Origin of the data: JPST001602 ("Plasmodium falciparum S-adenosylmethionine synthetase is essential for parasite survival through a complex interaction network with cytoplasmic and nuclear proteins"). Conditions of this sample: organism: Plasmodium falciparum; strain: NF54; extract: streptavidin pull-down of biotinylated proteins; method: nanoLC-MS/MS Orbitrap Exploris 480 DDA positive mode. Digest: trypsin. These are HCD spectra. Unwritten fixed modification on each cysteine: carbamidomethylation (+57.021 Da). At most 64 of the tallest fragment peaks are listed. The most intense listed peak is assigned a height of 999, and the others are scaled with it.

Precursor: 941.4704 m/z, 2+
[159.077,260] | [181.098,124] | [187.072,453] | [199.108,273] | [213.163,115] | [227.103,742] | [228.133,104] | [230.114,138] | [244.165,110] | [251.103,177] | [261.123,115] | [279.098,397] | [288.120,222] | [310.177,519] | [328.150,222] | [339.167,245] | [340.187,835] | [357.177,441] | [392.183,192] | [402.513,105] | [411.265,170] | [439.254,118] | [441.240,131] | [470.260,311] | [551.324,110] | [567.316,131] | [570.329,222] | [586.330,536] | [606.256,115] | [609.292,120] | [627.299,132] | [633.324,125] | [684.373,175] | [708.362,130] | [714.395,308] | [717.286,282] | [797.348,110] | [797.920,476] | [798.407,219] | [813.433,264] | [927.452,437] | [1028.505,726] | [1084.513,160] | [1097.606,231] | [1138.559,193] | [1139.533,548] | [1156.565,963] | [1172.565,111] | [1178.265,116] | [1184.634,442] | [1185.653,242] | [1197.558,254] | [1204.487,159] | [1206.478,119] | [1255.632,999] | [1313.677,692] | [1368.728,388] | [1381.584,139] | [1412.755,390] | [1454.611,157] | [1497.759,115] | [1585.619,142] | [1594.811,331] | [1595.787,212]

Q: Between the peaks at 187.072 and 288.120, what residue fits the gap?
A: Observed 101.048, residue mass 101.048, matched to threonine (T).

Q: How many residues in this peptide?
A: Peptide length = 16 residues.

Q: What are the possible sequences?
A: GETPELVQTNENFIYK [high]

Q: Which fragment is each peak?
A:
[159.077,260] a2 | [181.098,124] TP-H2O internal | [187.072,453] b2 | [199.108,273] TP internal | [213.163,115] ? | [227.103,742] PE internal | [228.133,104] VQ internal | [230.114,138] QT internal | [244.165,110] ? | [251.103,177] ? | [261.123,115] ? | [279.098,397] ? | [288.120,222] b3 | [310.177,519] y2 | [328.150,222] ETP internal | [339.167,245] ? | [340.187,835] PEL internal | [357.177,441] ? | [392.183,192] ? | [402.513,105] ? | [411.265,170] ? | [439.254,118] PELV internal | [441.240,131] ? | [470.260,311] ELVQ internal | [551.324,110] ? | [567.316,131] PELVQ internal | [570.329,222] y4 | [586.330,536] ? | [606.256,115] ? | [609.292,120] b6-H2O | [627.299,132] b6 | [633.324,125] ? | [684.373,175] y5 | [708.362,130] b7-H2O | [714.395,308] ? | [717.286,282] ? | [797.348,110] ? | [797.920,476] ? | [798.407,219] ? | [813.433,264] ? | [927.452,437] y7 | [1028.505,726] y8 | [1084.513,160] ? | [1097.606,231] ? | [1138.559,193] y9-H2O | [1139.533,548] y9-NH3 | [1156.565,963] y9 | [1172.565,111] ? | [1178.265,116] ? | [1184.634,442] ? | [1185.653,242] ? | [1197.558,254] ? | [1204.487,159] ? | [1206.478,119] ? | [1255.632,999] y10 | [1313.677,692] ? | [1368.728,388] y11 | [1381.584,139] ? | [1412.755,390] ? | [1454.611,157] ? | [1497.759,115] y12 | [1585.619,142] ? | [1594.811,331] y13 | [1595.787,212] ?

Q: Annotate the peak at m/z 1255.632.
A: That's y10 at m/z 1255.632, in other words the last 10 residues (VQTNENFIYK), charge 1+.

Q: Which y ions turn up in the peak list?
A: y2, y4, y5, y7, y8, y9, y10, y11, y12 and y13.

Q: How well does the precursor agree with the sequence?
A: The m/z should be 941.4651 in theory, so the error is +5.7 ppm.